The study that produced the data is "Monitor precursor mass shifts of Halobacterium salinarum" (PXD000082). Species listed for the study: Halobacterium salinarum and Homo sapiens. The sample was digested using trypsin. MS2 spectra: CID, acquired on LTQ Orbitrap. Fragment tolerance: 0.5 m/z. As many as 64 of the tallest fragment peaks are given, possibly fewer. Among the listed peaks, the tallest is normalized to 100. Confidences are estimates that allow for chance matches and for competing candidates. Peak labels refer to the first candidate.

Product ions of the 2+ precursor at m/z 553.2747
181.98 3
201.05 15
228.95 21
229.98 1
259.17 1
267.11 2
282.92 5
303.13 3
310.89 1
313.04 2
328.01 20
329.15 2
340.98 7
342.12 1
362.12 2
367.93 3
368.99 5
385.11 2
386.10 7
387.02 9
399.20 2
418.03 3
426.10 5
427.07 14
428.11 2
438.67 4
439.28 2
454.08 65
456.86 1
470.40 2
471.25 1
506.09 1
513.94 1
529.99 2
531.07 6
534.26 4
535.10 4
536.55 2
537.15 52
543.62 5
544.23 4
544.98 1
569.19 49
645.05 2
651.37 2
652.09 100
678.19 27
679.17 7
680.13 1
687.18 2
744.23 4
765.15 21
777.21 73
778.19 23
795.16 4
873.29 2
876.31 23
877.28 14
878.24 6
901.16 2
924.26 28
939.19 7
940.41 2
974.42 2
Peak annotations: 181.98 is y1 +Y; 537.15 is y4 +PEE; 652.09 is y5 +D; 765.15 is y6 +L; 340.98 is b4; 454.08 is b5 +L; 569.19 is b6 +D; 795.16 is b8 +PE; 924.26 is b9 +E; 777.21 is b8-H2O; 313.04 is a4; 426.10 is a5; 544.23 is parent-H2O^2+; 778.19 is b8-H2O isotope
Assignment: GGIILDPEEY
Confidence in the match: high, 99%
Not ruled out: none in contention
Error: +0.9 ppm; Intensity explained: 62%; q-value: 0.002; Source protein: NADP-specific glutamate dehydrogenase A1 (gdhA1, Q9HRM7); Taxon: Halobacterium salinarum; Observed mass: 1104.535 Da